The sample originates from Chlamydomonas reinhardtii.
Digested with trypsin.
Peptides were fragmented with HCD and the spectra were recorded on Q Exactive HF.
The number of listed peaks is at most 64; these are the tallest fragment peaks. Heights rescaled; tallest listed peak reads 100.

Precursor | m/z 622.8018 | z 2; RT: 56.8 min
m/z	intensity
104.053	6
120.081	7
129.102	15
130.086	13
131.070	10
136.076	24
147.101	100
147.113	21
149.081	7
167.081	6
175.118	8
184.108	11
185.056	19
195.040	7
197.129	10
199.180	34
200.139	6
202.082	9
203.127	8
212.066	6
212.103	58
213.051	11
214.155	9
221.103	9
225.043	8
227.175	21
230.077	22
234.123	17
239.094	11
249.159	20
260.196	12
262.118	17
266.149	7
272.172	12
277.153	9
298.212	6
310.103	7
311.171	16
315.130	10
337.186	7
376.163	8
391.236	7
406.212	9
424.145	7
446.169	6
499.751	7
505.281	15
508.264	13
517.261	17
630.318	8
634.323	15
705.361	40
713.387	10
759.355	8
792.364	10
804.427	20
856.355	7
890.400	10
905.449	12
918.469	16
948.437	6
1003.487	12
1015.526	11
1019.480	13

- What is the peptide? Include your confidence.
  DNPNVAENMLK
Est. probability: 0.99
Alternative assignments: none

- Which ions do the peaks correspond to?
  y6+ at 705.36, b2+ at 230.08, y1+ at 147.11, y7+ at 804.43, internal-PNV at 311.17, y8+ at 918.47, y4+ at 505.28, y1-H2O+ at 129.10, y5+ at 634.32, y1-NH3+ at 130.09, y9++ at 508.26, y2+ at 260.20, b2-NH3+ at 213.05, y9+ at 1015.53, internal-AEN at 315.13, a2+ at 202.08, y9-NH3++ at 499.75, b3-NH3+ at 310.10, b4-NH3+ at 424.15, y3+ at 391.24, internal-AENM at 446.17, b2-H2O+ at 212.07, imm(M) at 104.05

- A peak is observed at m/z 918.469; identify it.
  Identity of m/z 918.469: y8+ - the last 8 residues (NVAENMLK), charge 1+.

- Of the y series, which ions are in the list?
  y1, y2, y3, y4, y5, y6, y7, y8 and y9.

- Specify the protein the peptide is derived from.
  Dynein regulatory complex protein 9 (CHLRE_01g025450v5, A0A2K3E6B1), residues 129 to 139.